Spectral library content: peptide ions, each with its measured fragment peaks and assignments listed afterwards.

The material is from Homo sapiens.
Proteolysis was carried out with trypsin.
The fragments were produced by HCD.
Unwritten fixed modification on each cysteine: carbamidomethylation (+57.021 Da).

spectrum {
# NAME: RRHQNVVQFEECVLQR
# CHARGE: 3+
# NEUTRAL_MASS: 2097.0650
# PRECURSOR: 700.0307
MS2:
'101.071': 3.9 imm. Q
'110.072': 32.3 imm. H
'115.087': 3.3
'119.884': 3.4
'120.081': 14.1 imm. F
'129.102': 10.7
'136.076': 21.0
'147.113': 3.3
'173.092': 10.3
'175.119': 16.4 y1+
'185.092': 2.9
'185.127': 3.5
'197.653': 11.5
'197.657': 100.0
'213.087': 2.8
'272.171': 3.7
'303.177': 3.4 y2+
'313.210': 2.8 b2+
'338.175': 14.0 b5-NH3++
'373.712': 11.7
'387.710': 13.2 b6-NH3++
'431.759': 5.1
'437.244': 5.0 b7-NH3++
'441.943': 2.9
'445.757': 3.7 b7++
'501.273': 11.3 b8-NH3++
'507.944': 3.5
'509.786': 9.3 b8++
'515.330': 3.9 y4+
'568.813': 2.9
'569.826': 3.2
'609.310': 3.5
'647.842': 4.8 b10++
'671.830': 2.8
'675.360': 4.9 y5+
'680.336': 3.4
'694.353': 11.4 precursor-NH3+++
'694.688': 16.8 precursor-NH3+++ M+1
'696.725': 3.9
'705.604': 3.1
'712.365': 3.3 b11++
'718.332': 2.9
'746.872': 9.3
'774.413': 3.1 b6-NH3+
'787.098': 2.8
'792.379': 3.9 b12++
'804.404': 14.5 y6+
'827.914': 4.7
'837.470': 3.5
'841.243': 3.2
'842.413': 10.1
'873.478': 3.8 b7-NH3+
'893.441': 3.4 y14++
'898.453': 8.3 b14++
'933.444': 14.0 y7+
'962.481': 3.9 b15++
'962.985': 9.8 y15-NH3++
'971.488': 4.5 y15++
'981.474': 3.6
'1001.541': 4.0 b8-NH3+
'1020.018': 8.5
'1080.513': 23.1 y8+
'1208.574': 13.4 y9+
'1307.640': 3.0 y10+
}
ID confidence: very strong

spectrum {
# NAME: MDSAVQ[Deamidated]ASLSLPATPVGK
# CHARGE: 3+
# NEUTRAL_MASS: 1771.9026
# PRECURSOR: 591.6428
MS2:
'120.081': 2.1
'129.102': 4.2 y1-H2O+
'141.102': 3.6 internal-PA-CO
'169.097': 5.7 internal-PA
'169.133': 3.3 internal-PV-CO
'173.128': 5.7 internal-SL-CO
'183.113': 4.4 internal-SL-H2O
'186.123': 2.4 y2-H2O+
'193.097': 2.6
'197.129': 2.6 internal-PV
'201.069': 2.9
'201.123': 3.2 internal-SL
'204.134': 12.5 y2+
'219.079': 3.4 a2+
'247.074': 9.1 b2+
'252.134': 2.7 internal-PAT-H2O
'254.150': 2.6 internal-PVG
'256.093': 2.1 internal-DSA-H2O
'258.144': 2.5 internal-SAV
'270.145': 15.6 internal-PAT
'272.161': 2.4 internal-ASL
'274.103': 2.7 internal-DSA
'300.155': 2.2 internal-AVQ[Deamidated]
'316.096': 2.8 b3-H2O+
'323.171': 3.7
'326.195': 4.0 y7-H2O++
'334.106': 3.7 b3+
'335.200': 33.1 y7++
'341.181': 2.9
'355.069': 4.2
'373.170': 5.0 internal-DSAV
'382.245': 4.0 y4-H2O+
'387.126': 3.9
'396.167': 2.0
'400.255': 46.8 y4+
'405.143': 5.4 b4+
'452.212': 2.4
'458.223': 2.1
'466.266': 4.3 internal-PATPV
'474.165': 3.3
'476.223': 2.7
'483.293': 4.2 y5-H2O+
'487.216': 2.5
'501.303': 13.5 y5+
'504.211': 6.7 b5+
'505.277': 2.3
'523.290': 2.0 internal-PATPVG
'541.300': 2.6
'572.341': 7.7 y6+
'573.241': 5.7
'587.248': 2.0
'633.255': 5.0 b6+
'651.383': 8.2 y7-H2O+
'669.392': 100.0 y7+
'686.296': 2.9
'702.279': 3.9
'703.298': 2.4
'704.291': 6.4 b7+
'773.314': 8.3 b8-H2O+
'782.476': 6.7 y8+
'791.322': 5.7 b8+
'869.509': 12.4 y9+
'955.422': 2.6
'973.436': 3.5 b10-H2O+
}
ID confidence: very strong